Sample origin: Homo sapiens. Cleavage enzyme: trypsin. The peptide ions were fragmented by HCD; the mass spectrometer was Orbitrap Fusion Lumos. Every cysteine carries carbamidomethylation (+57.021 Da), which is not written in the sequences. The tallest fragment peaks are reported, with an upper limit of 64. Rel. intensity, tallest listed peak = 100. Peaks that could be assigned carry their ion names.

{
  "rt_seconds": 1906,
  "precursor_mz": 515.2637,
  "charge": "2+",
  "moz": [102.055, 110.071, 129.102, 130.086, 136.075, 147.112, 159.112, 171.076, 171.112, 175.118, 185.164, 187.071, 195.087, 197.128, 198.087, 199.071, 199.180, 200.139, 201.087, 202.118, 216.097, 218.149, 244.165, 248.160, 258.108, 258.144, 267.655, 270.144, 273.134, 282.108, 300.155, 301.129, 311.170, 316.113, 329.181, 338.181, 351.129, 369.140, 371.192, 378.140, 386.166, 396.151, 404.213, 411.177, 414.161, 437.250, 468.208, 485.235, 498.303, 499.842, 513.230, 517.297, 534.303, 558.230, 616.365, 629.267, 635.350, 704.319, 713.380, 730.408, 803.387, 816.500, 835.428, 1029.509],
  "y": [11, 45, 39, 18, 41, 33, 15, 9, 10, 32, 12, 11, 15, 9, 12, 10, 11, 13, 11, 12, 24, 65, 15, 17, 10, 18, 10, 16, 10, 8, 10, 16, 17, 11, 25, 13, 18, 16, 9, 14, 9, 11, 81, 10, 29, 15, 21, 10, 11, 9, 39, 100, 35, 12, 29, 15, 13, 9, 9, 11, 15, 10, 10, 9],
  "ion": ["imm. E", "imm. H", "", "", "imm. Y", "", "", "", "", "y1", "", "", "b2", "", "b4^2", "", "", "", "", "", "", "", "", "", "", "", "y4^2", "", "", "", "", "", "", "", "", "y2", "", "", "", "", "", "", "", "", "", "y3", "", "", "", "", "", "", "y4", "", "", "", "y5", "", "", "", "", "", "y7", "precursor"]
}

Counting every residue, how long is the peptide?
Its length is 9 residues.

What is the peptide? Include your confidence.
GHAETPVYR
Chance of being right: 90%

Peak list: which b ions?
b2 and b4.